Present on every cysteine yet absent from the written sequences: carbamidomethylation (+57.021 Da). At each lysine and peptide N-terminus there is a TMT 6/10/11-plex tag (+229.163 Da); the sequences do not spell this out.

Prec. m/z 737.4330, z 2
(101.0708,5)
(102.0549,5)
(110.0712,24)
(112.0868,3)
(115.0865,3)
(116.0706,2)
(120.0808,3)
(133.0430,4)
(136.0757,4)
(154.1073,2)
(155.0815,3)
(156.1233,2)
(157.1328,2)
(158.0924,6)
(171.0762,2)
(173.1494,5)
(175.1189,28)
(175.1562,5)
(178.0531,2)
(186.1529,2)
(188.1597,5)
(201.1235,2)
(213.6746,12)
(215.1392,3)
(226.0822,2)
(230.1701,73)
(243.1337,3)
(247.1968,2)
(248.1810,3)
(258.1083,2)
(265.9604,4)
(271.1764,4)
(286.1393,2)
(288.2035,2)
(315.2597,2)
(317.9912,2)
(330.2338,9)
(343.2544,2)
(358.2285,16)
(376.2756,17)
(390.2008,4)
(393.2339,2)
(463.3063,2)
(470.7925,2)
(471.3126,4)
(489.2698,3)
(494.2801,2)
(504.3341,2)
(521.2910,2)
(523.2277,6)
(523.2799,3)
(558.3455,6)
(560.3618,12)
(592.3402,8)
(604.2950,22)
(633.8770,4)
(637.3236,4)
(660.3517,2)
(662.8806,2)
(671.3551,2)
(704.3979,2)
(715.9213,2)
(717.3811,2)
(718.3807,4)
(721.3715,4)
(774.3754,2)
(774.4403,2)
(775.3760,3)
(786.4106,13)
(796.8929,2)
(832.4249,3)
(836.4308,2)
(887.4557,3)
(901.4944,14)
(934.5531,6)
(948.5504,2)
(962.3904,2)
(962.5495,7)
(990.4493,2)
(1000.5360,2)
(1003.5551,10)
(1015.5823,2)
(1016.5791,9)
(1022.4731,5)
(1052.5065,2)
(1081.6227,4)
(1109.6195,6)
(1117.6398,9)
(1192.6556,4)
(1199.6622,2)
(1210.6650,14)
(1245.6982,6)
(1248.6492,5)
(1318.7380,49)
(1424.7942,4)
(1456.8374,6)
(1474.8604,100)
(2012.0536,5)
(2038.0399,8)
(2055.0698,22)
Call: QLSSQQLATLR
ID confidence: strong, 90%
Calculated mass: 1472.8514 Da
Bonds covered: 6 of 10
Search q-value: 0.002
Protein's organism: Homo sapiens
Precursor neutral mass: 1472.851 Da
Order taken from the database: S4-Q6, L7-T9
Fragment matches: y1 = 175.1189, y2 = 288.2035, y9 = 1003.5551, b1 = 358.2285, b2 = 471.3126, b3 = 558.3455, b6 = 901.4944, y1-17 = 158.0924, y2-17 = 271.1764, a1 = 330.2338, imm. Q = 101.0708, imm. R-17 = 112.0868, tag ion = 230.1701

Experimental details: The sample derives from Homo sapiens. Biopsies lysed in 8 M urea, homogenized, reduced/alkylated, trypsin digested, TMT-11plex labelled and pooled; offline reverse-phase fractionation (discovery cohort); TiO2 phosphopeptide enrichment; Easy nLC 1200 nanoflow LC on Q Exactive HF-X, HCD; MaxQuant search. Recorded for this sample: material: esophageal biopsy; multiplexed: Barrett's esophagus, paired adjacent normal and non-Barrett's control biopsies. Digestion protease: trypsin. Measurements were performed with Q Exactive HF-X as the instrument. Fragments with a clear isotope pattern were recalculated as singly charged ions.